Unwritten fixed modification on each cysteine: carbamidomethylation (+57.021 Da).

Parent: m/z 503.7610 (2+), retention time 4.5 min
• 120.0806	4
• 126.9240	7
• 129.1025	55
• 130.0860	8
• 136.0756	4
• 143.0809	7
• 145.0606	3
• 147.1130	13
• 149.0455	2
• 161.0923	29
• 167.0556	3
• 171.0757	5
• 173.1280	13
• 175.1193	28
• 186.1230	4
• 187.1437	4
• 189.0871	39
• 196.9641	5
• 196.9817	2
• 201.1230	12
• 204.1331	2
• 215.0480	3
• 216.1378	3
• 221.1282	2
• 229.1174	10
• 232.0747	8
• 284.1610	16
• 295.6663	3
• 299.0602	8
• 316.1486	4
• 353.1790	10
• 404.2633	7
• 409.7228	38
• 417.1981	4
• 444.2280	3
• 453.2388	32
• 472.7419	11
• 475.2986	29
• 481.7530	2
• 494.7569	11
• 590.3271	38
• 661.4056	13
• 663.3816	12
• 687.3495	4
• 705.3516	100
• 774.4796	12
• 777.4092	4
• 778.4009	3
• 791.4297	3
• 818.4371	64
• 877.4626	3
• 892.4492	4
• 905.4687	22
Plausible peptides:
- TSLDDATKR [0.99]
Modifications: none
Chemical formula: C40H71N13O17
Calculated monoisotopic mass: 1005.5091 Da
Mass error: -1.6 ppm
Explained intensity: 71%
Neutral mass: 1005.507 Da
Fragment annotation: [(175.1193, "y1+"), (404.2633, "y3+"), (475.2986, "y4+"), (590.3271, "y5+"), (295.6663, "y5++"), (705.3516, "y6+"), (353.1790, "y6++"), (818.4371, "y7+"), (409.7228, "y7++"), (905.4687, "y8+"), (453.2388, "y8++"), (189.0871, "b2+"), (417.1981, "b4+"), (687.3495, "y6-H2O+"), (444.2280, "y8-H2O++"), (171.0757, "b2-H2O+"), (284.1610, "b3-H2O+"), (161.0923, "a2+"), (494.7569, "precursor-H2O++"), (173.1280, "int. SL-CO"), (201.1230, "int. SL"), (229.1174, "int. LD"), (316.1486, "int. SLD")]

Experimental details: Digestion: trypsin. Precursors were fragmented using HCD.